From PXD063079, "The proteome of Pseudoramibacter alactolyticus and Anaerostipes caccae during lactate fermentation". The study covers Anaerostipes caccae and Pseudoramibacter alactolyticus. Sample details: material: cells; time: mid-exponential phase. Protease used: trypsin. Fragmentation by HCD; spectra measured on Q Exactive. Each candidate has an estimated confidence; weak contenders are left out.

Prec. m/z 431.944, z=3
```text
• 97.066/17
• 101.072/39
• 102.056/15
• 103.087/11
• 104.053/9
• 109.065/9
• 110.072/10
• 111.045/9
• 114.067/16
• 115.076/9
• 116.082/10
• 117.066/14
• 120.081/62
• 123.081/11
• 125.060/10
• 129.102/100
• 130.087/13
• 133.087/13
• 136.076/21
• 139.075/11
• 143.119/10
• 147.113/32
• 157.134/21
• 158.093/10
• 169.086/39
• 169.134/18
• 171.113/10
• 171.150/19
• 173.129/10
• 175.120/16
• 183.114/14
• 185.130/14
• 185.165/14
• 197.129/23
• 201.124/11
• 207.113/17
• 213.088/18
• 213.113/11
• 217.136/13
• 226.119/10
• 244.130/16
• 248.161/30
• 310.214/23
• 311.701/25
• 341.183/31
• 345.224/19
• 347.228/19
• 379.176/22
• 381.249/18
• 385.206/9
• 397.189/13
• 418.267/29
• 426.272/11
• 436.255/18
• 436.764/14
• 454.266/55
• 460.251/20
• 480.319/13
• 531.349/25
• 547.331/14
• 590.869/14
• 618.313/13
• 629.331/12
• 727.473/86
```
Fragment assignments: 147.113 = y1 +K | 248.161 = y2 +T | 347.228 = y3 +V | 418.267 = y4 +A | 531.349 = y5 +I | 727.473 = y7 +PV | 590.869 = y11++ | 454.266 = b4 | 129.102 = y1-H2O | 130.087 = y1-NH3 | 201.124 = y4-NH3++ | 436.255 = b4-H2O | 426.272 = p-NH3+++ | 310.214 = int IPV | 341.183 = int PDK | 381.249 = int PVIA | 480.319 = int PVIAV
Sequences that fit:
* IPDKIPVIAVTK (confidence 99%)
Modified residues: none | Theoretical neutral mass: 1292.8068 Da | Matched intensity: 41% | Bond coverage: 8 of 11 | From protein: Glycerol-3-phosphate dehydrogenase (ANACAC_02755, B0MGN6) | Residues: 105-116 | Precursor neutral mass: 1292.810 Da | Order not fixed by the main ion series: P2-K4, P6-V7